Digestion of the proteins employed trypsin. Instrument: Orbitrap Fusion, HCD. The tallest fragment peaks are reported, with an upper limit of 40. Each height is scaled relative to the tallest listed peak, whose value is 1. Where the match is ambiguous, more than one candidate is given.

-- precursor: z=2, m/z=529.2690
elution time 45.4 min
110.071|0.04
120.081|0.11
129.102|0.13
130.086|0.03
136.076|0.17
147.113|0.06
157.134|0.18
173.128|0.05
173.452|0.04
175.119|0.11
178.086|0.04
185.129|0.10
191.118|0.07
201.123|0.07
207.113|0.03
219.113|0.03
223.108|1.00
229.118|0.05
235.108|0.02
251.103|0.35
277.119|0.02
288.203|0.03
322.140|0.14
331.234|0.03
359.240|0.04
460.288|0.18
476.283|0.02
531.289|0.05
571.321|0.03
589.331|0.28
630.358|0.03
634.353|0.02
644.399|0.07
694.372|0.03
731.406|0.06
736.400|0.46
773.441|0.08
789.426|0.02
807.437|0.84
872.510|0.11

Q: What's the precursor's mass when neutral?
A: A neutral mass of 1056.523 Da follows from (m/z − 1.00728) × 2.

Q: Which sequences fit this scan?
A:
1. SYAFETALR 0.99

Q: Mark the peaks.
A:
Imm-F	120.081
Imm-Y	136.076
int(AL-28)	157.134
y(1)	175.119
int(AL)	185.129
int(AF-28)	191.118
int(YA-28)	207.113
int(AF)	219.113
a(2)	223.108
int(YA)	235.108
b(2)	251.103
int(FE)	277.119
y(2)	288.203
b(3)	322.140
y(3)	359.240
y(4)	460.288
y(5)-18	571.321
y(5)	589.331
y(6)	736.400
y(7)-18	789.426
y(7)	807.437

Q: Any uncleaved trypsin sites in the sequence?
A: No site was missed.

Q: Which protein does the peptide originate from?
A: Endonuclease MutS2 (mutS2, A0A2D3W7K4, Sulfurospirillum cavolei), residues 462 to 470; the same sequence is also encoded elsewhere (other genes: 1).

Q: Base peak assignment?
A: m/z: 223.108 | Ion: a(2) | Description: the first 2 residues (SY), charge 1+, minus CO